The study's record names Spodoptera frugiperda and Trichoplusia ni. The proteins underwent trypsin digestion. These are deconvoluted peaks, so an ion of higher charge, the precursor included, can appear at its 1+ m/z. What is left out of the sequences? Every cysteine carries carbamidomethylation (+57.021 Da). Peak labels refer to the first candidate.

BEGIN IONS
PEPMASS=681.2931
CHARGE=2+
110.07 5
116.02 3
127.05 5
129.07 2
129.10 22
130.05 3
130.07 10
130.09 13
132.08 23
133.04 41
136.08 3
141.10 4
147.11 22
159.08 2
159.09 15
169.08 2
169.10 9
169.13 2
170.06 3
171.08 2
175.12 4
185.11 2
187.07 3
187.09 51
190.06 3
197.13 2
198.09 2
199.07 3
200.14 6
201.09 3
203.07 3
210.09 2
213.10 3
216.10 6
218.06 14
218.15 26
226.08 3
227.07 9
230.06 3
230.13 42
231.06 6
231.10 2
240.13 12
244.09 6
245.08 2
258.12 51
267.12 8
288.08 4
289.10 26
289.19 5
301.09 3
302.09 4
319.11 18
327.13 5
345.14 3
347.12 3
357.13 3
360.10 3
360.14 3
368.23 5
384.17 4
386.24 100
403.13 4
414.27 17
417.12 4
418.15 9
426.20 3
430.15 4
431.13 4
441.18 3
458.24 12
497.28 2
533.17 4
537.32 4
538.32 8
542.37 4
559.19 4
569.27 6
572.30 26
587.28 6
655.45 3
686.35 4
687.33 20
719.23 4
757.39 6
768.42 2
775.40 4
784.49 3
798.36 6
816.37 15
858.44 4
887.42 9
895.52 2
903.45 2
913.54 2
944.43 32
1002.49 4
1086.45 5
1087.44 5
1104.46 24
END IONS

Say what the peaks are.
147.11 y1+ +K, 218.15 y2+ +A, 289.19 y3+ +A, 386.24 y4+ +P, 572.30 y6+ +GE, 687.33 y7+ +D, 816.37 y8+ +E, 944.43 y10+ +GA, 1104.46 y11+ +C, 258.12 b2+ +AW, 129.10 y1-H2O+, 130.09 y1-NH3+, 200.14 y2-H2O+, 368.23 y4-H2O+, 798.36 y8-H2O+, 1086.45 y11-H2O+, 1087.44 y11-NH3+, 230.13 a2+, 129.07 internal-GA, 141.10 internal-PA-CO, 159.08 internal-GE-CO, 169.10 internal-PA, 187.07 internal-GE, 190.06 internal-CG-CO, 201.09 internal-AE, 218.06 internal-CG, 227.07 internal-ED-H2O, 240.13 internal-PAA, 245.08 internal-ED, 289.10 internal-CGA, 347.12 internal-WC, 133.04 immonium C(cam), 159.09 immonium W

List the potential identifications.
AWCGAEDGEPAAK
Posterior probability: 0.99

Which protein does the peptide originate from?
SFRICE_003559 (SFRICE_003559, A0A2H1VRT1, Spodoptera frugiperda), residues 389 to 401; it is shared, with other genes numbering 1.

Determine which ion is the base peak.
m/z 386.24, ion y4+, the last 4 residues (PAAK), charge 1+.

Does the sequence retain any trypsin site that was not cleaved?
It has none.

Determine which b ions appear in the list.
b2.